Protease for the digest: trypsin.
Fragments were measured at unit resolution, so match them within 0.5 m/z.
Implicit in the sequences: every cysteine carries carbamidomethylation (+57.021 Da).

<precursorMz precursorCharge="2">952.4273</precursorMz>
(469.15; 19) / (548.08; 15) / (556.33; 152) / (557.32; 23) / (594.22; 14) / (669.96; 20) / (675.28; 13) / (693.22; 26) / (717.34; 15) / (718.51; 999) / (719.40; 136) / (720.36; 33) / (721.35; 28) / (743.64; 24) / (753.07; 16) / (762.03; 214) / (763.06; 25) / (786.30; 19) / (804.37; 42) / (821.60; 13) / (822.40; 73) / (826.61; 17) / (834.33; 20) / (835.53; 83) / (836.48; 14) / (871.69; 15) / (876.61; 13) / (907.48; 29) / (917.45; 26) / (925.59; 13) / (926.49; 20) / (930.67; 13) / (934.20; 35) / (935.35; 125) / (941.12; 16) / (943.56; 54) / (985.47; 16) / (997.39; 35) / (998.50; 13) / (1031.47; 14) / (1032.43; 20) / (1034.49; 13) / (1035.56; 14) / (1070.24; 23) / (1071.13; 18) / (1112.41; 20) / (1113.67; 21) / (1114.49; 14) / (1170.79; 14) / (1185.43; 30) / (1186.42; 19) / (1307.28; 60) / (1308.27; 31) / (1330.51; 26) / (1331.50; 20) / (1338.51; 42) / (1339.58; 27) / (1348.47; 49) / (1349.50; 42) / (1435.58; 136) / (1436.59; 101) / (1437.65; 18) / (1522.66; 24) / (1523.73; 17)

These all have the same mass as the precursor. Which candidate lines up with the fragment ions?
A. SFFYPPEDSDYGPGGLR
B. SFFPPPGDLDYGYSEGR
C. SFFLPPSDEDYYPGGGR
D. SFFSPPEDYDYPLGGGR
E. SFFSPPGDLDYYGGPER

(D)

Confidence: 99%
Labelled peaks:
* 556.33 = y6
* 557.32 = y6 M+1
* 669.96 = y12²⁺
* 718.51 = y13²⁺
* 762.03 = y14²⁺
* 835.53 = y15²⁺
* 907.48 = b8
* 943.56 = parent-H2O²⁺
* 997.39 = y9
* 998.50 = y9 M+1
* 1112.41 = y10
* 1185.43 = b10
* 1186.42 = b10 M+1
* 1330.51 = b11-H2O
* 1331.50 = b11-H2O M+1
* 1338.51 = y12
* 1339.58 = y12 M+1
* 1348.47 = b11
* 1349.50 = b11 M+1
* 1435.58 = y13
* 1436.59 = y13 M+1
* 1522.66 = y14
* 1523.73 = y14 M+1